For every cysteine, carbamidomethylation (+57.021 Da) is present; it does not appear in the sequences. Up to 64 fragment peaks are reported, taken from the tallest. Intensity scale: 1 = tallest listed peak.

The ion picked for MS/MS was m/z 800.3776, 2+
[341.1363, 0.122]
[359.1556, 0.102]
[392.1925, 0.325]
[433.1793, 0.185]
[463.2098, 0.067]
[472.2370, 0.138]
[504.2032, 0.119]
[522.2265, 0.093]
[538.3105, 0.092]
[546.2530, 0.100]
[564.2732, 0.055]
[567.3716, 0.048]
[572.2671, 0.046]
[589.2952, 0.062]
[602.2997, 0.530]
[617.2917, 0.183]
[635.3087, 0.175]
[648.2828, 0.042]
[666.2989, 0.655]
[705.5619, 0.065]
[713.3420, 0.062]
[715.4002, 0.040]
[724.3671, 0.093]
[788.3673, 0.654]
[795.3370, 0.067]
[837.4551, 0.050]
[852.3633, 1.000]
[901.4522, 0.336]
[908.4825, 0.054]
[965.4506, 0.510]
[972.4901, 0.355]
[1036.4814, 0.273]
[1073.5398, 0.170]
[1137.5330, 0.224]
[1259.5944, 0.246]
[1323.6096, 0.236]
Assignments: 666.2989 = y6, 795.3370 = y7, 852.3633 = y8, 965.4506 = y9, 1036.4814 = y10, 1137.5330 = y11, 1323.6096 = y13, 564.2732 = b5, 635.3087 = b6, 602.2997 = y6-CH4SO, 788.3673 = y8-CH4SO, 901.4522 = y9-CH4SO, 972.4901 = y10-CH4SO, 1073.5398 = y11-CH4SO, 1259.5944 = y13-CH4SO, 546.2530 = b5-H2O, 617.2917 = b6-H2O, 359.1556 = int(DATA)
Proposed sequence: IYDATAIGEPM(+15.99)AM(+15.99)GK - almost certain, 99%
Mods: oxidation on M11 and oxidation on M13; Theoretical neutral mass: 1598.7320 Da; Bond coverage: 7 of 14; Observed mass: 1598.741 Da; Stretches of unproven order: I1-Y2, D3-A4, P10-K15

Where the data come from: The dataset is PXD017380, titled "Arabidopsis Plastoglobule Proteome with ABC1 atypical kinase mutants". In terms of species, the sample is from Arabidopsis thaliana. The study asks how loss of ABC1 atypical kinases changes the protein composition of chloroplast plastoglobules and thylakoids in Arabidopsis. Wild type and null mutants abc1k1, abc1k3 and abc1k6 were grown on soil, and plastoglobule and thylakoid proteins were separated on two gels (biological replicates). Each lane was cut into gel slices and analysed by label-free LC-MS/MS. Sample conditions: strain: Col-0; time: 2.5 weeks growth; medium: soil, 16 hour photoperiod. The proteins had been digested by trypsin. Recorded on Q Exactive.